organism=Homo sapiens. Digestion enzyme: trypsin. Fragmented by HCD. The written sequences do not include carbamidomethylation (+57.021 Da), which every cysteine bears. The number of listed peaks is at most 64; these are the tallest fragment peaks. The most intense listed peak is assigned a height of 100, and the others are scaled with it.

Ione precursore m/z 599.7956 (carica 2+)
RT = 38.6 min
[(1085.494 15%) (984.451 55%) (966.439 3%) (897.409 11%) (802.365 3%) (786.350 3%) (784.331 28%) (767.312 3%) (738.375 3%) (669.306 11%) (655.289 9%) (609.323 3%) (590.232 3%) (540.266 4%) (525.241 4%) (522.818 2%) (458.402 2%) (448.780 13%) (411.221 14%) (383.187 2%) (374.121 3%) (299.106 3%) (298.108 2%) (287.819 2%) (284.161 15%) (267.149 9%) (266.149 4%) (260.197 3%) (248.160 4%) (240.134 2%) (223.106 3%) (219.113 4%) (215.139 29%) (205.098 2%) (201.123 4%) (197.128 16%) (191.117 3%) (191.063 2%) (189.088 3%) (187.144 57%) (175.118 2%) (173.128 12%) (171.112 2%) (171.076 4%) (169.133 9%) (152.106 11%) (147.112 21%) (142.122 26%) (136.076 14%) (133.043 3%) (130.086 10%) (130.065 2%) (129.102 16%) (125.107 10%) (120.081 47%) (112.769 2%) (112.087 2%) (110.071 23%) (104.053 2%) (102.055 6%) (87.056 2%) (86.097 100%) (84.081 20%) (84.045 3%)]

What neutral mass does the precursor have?
M = (m/z − 1.00728) × 2 = 1197.577 Da.

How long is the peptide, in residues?
10 residues long.

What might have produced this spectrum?
LTSLN[Deamidated]EEYTK - secure

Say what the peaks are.
147.11 = y1, 248.16 = y2, 411.22 = y3, 540.27 = y4, 669.31 = y5, 784.33 = y6, 897.41 = y7, 984.45 = y8, 1085.49 = y9, 215.14 = b2, 129.10 = y1-H2O, 130.09 = y1-NH3, 767.31 = y6-NH3, 966.44 = y8-H2O, 197.13 = b2-H2O, 284.16 = b3-H2O, 187.14 = a2, 171.08 = int TS-H2O, 173.13 = int SL-CO, 189.09 = int TS, 201.12 = int SL, 374.12 = int N[Deamidated]EE, 84.05 = Imm-E-H2O, 84.08 = Imm-K-NH3, 86.10 = Imm-L/I, 102.06 = Imm-E, 136.08 = Imm-Y

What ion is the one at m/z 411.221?
Ion y3 is the peak at m/z 411.221: the last 3 residues (YTK), charge 1+.

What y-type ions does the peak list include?
y1, y2, y3, y4, y5, y6, y7, y8 and y9.

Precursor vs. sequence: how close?
Taking 599.7955 as the calculated m/z, the error equals +0.1 ppm.

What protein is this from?
DNA mismatch repair protein Msh2 (MSH2, P43246), residues 556 to 565.